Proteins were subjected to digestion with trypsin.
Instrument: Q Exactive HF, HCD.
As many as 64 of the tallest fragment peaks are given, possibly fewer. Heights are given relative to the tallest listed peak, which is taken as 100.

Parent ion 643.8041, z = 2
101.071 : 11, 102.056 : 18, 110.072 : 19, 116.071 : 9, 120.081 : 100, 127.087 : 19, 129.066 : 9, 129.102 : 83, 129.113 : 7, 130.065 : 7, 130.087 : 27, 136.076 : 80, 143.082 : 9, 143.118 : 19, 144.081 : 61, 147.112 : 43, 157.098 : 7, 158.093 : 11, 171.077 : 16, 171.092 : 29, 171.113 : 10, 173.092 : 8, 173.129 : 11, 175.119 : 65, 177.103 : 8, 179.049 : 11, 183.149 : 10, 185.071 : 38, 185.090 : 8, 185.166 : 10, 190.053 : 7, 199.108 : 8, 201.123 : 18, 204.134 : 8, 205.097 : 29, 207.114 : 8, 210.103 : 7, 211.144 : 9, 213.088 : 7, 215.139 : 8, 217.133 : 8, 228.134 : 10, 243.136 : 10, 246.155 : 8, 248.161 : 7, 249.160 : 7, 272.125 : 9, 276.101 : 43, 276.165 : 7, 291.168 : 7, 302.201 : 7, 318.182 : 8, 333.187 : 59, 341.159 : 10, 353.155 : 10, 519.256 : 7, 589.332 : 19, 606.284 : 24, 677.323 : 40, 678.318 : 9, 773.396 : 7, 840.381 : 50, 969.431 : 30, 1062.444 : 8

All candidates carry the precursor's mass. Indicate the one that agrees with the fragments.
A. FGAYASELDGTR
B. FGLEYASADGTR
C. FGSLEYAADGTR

The answer is FGLEYASADGTR, option B. b and y ions matched: 4 for A, 10 for B and 5 for C.

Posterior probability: 99%
Peaks accounted for:
- 102.056: imm. E
- 120.081: imm. F
- 129.113: imm. R
- 136.076: imm. Y
- 143.118: GL-CO internal
- 158.093: y1-NH3
- 171.113: GL internal
- 175.119: y1
- 177.103: a2
- 205.097: b2
- 215.139: LE-CO internal
- 243.136: LE internal
- 276.165: y2
- 318.182: b3
- 333.187: y3
- 519.256: y5
- 606.284: y6
- 677.323: y7
- 840.381: y8
- 969.431: y9